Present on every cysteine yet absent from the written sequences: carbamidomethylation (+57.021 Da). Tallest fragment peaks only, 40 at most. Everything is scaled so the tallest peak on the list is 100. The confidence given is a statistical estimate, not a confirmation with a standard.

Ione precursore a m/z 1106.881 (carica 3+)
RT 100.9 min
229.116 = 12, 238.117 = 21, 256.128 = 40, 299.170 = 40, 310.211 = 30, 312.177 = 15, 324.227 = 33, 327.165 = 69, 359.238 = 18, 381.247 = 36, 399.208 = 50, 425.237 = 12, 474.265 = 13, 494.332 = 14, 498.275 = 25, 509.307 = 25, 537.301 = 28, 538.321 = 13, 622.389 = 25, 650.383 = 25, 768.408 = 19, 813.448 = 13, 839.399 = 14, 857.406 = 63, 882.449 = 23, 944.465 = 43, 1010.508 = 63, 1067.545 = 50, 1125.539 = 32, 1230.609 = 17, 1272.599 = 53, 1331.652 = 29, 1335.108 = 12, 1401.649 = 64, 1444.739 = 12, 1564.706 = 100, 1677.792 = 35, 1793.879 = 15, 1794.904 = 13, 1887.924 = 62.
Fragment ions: y3 (359.238); y4 (474.265); y8 (857.406); y10 (1067.545); y11 (1230.609); y12 (1331.652); y13 (1444.739); y16 (1793.879); b2 (229.116); b5 (538.321); y8-H2O (839.399); int(IPV) (310.211); int(PVIA) (381.247); int(DIPV) (425.237); int(PVIAI) (494.332)
Possible identities:
* LDIPVIAIVDSNCDPDHITYPIPGNDDAIR (very likely, 90%)
Formula: C145H228N38O49S | Calculated mass: 3317.6238 Da | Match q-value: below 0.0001 | Protein: Small ribosomal subunit protein uS2 (rpsB, A0A0K2GB56) | Taxon: Nitrospira moscoviensis | Measured neutral mass: 3317.621 Da

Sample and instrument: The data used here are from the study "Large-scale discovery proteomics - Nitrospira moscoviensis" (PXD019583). organism=Nitrospira moscoviensis. Conditions of this sample: run type: fraction series; strain: M-1; genome: NZ_CP011801.1; material: cells; medium: NOB mineral salts medium with nitrite; setting: membrane bioreactor, steady state; extract: soluble protein fraction, high pH reversed-phase fractionated; fraction: high pH fraction 6. The digesting enzyme was trypsin. Instrument: Q Exactive.